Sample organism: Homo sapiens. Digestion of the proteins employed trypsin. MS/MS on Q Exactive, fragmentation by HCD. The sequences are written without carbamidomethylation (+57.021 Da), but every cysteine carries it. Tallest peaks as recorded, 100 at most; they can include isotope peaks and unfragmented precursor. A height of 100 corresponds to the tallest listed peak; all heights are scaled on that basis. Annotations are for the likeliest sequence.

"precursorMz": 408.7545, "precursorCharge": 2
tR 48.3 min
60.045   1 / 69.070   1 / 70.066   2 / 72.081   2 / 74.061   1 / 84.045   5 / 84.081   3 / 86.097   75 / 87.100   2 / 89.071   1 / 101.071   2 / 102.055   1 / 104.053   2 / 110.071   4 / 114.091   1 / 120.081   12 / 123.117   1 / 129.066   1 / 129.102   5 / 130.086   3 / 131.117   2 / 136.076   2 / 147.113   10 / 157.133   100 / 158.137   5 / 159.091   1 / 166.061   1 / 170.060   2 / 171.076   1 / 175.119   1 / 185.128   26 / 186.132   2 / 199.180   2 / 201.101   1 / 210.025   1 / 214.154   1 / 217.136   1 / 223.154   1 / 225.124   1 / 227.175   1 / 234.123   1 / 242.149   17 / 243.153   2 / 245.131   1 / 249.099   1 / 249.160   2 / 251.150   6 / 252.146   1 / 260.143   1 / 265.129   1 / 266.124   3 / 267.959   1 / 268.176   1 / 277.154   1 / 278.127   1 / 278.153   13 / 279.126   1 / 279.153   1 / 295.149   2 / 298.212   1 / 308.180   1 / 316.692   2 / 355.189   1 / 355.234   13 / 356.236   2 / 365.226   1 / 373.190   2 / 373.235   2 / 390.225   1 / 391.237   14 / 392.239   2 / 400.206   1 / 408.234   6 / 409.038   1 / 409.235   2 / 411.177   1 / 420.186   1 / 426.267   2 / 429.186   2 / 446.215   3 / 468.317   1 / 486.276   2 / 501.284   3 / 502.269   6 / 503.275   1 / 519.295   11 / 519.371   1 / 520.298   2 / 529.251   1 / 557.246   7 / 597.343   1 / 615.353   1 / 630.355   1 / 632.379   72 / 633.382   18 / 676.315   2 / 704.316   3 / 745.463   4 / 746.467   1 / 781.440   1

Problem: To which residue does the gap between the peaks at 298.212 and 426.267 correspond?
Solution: Gap 128.055: glutamine (Q), residue mass 128.059.

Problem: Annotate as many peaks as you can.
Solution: 147.113 -> y1, 278.153 -> y2, 391.237 -> y3, 519.295 -> y4, 632.379 -> y5, 316.692 -> y5^2, 745.463 -> y6, 373.235 -> y6^2, 185.128 -> b2, 298.212 -> b3, 426.267 -> b4, 129.102 -> y1-H2O, 130.086 -> y1-NH3, 260.143 -> y2-H2O, 501.284 -> y4-H2O, 502.269 -> y4-NH3, 615.353 -> y5-NH3, 308.180 -> y5-NH3^2, 157.133 -> a2, 199.180 -> int IL-CO, 214.154 -> int LQ-CO, 217.136 -> int IM-CO, 227.175 -> int IL, 242.149 -> int LQ, 245.131 -> int IM, 355.234 -> int ILQ, 373.190 -> int QIM, 468.317 -> int ILQI, 486.276 -> int LQIM, 84.045 -> immonium Q-NH3, 84.081 -> immonium K-NH3, 86.097 -> immonium L/I, 101.071 -> immonium Q, 104.053 -> immonium M, 87.100 -> immonium L/I+i, 158.137 -> a2+i, 186.132 -> b2+i, 243.153 -> int LQ+i, 279.153 -> y2+i, 356.236 -> int ILQ+i, 392.239 -> y3+i, 503.275 -> y4-NH3+i, 520.298 -> y4+i, 633.382 -> y5+i, 746.467 -> y6+i

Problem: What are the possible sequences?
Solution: AILQIMK
Confidence: 0.99

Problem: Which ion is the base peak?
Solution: The peak at m/z 157.133 is a2: the first 2 residues (AI), charge 1+, minus CO.

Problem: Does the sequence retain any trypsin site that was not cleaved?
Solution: No missed sites.

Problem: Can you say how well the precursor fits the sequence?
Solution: +0.7 ppm, based on a calculated m/z of 408.7542.